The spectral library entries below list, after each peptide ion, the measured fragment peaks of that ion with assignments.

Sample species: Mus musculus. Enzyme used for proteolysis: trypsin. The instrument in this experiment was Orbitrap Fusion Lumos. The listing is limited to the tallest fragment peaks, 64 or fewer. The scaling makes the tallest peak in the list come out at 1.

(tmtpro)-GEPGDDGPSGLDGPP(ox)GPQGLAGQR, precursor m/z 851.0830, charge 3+
996.521/1.000 y10+
1093.574/0.891 y11+
491.278/0.750 b2+
1150.595/0.646 y12+
932.427/0.448 b7+
826.452/0.388 y8+
875.405/0.346 b6+
451.320/0.289
1265.622/0.241 y13+
760.379/0.230 b5+
883.473/0.228 y9+
601.341/0.228 y6+
431.236/0.209 y4+
360.198/0.148 y3+
175.119/0.145 y1+
224.102/0.119
463.283/0.102 a2+
362.235/0.102 b1+
305.214/0.102 whole tag
1247.607/0.100 y13-H2O+
230.170/0.098
914.415/0.094 b7-H2O+
1173.532/0.089 b10+
1098.501/0.083 b9-H2O+
1116.512/0.083 b9+
645.352/0.082 b4+
1458.666/0.081 b13+
550.388/0.076
1076.550/0.072 y11-NH3+
1401.645/0.065 b12+
167.081/0.058
1133.569/0.055 y12-NH3+
857.393/0.055 b6-H2O+
388.288/0.054
270.108/0.052 int. PGD
155.081/0.051 int. PG
979.498/0.048 y10-NH3+
152.056/0.048
729.400/0.048 y7+
385.135/0.048 int. PGDD
268.129/0.047 int. GPP(ox)
1080.491/0.046
608.230/0.046
213.159/0.045
1155.522/0.043 b10-H2O+
544.320/0.042 y5+
283.139/0.042 int. GPQ
1378.703/0.041 y14+
303.177/0.040 y2+
1602.951/0.038
1435.724/0.037 y15+
143.118/0.037
493.241/0.036 int. PP(ox)GPQ
226.118/0.036 int. PQ
665.414/0.036
245.076/0.035
470.224/0.035 int. PSGLD
442.155/0.033 int. PGDDG
590.220/0.033
321.119/0.032
1258.619/0.032
157.097/0.031
781.403/0.030
325.146/0.029
Match confidence: 90%

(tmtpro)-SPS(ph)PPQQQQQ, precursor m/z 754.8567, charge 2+
314.192/1.000
392.246/0.925 b1+
558.320/0.781 b3-H3PO4+
257.124/0.523 y2-H2O+
240.097/0.357
258.107/0.349 y2-NH3+
328.190/0.320
136.075/0.313
880.482/0.275 b6-H3PO4+
182.081/0.267
348.256/0.245
504.774/0.243
440.745/0.236
152.056/0.230
147.076/0.223 y1+
385.182/0.220 y3-H2O+
239.113/0.219
136.061/0.210
385.229/0.208
853.415/0.181 y7+
305.214/0.179 whole tag
655.372/0.177 b4-H3PO4+
376.716/0.172
449.258/0.166
241.081/0.164
269.113/0.159
1008.540/0.155 b7-H3PO4+
165.054/0.140
195.076/0.136
510.230/0.133
368.156/0.129
167.081/0.122
175.119/0.109
319.185/0.106
451.230/0.103 int. PPQQ
369.140/0.101
623.314/0.101
364.251/0.095 a1+
451.320/0.088
617.304/0.087
627.377/0.087
528.240/0.086
852.488/0.081
420.187/0.080
110.071/0.079
419.293/0.079
426.747/0.078
367.172/0.077
489.245/0.077
223.107/0.076
579.287/0.075 int. PPQQQ
641.324/0.074
275.134/0.073 y2+
482.235/0.072 int. PQQQ
184.071/0.071
548.246/0.070
312.049/0.069
112.050/0.067
576.329/0.066
230.170/0.065
466.282/0.065
560.290/0.065
611.383/0.063
980.546/0.062
Match confidence: 99%